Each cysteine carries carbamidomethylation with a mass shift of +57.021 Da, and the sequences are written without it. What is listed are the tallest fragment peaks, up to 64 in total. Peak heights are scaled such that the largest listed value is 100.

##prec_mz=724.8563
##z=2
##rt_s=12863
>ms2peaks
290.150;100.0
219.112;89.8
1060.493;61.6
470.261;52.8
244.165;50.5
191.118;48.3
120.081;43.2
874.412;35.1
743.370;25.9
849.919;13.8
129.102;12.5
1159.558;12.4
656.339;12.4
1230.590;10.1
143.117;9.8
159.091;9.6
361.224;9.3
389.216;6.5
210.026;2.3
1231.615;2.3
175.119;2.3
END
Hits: {"AFAVWMSWPEPK": "99%"}
Modifications: none; Elemental formula: C71H97N15O16S; Source protein: Signal peptidase I (lepB, Q88MY6); Residues: 259-270; Stretches of unproven order: A1-F2, P9-E10, P11-K12
What each peak is: imm. F at 120.081, y1-H2O at 129.102, imm. W at 159.091, a2 at 191.118, b2 at 219.112, y2 at 244.165, b3 at 290.150, a4 at 361.224, b4 at 389.216, y4 at 470.261, y5 at 656.339, y6 at 743.370, y7 at 874.412, y8 at 1060.493, y9 at 1159.558, y10 at 1230.590

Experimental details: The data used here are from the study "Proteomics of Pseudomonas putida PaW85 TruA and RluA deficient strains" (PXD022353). The biological source of the sample is Pseudomonas putida KT2440. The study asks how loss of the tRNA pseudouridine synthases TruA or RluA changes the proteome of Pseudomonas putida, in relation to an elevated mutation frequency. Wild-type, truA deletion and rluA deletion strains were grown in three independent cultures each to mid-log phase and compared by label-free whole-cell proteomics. Experimental condition: strain: PaW85 (KT2440 isogenic); material: whole cells; genotype: truA deletion; medium: M9 glucose + casamino acids; time: mid-log phase. Digestion: trypsin. Instrument used: LTQ Orbitrap XL.